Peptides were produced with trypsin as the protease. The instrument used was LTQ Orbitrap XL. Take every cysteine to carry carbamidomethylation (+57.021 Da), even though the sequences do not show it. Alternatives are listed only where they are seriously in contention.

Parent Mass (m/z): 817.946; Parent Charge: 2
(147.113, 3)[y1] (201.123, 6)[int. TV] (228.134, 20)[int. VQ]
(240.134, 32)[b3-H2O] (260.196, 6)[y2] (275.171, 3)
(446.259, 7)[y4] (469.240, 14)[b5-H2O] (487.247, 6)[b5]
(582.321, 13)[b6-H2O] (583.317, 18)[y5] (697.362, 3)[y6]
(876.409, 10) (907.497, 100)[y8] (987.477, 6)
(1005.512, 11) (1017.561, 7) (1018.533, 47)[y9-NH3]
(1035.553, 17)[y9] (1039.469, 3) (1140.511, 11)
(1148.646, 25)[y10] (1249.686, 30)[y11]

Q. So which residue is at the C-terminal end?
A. K (lysine).

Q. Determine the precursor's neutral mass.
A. It is 1633.877 Da, since (m/z − 1.00728) × 2 gives that value.

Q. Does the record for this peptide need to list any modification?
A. The answer is no.

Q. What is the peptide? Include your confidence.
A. GTVQTIQPLNHGELK (0.99)

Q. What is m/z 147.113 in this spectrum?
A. Identity of m/z 147.113: y1 - the last residue (K), charge 1+.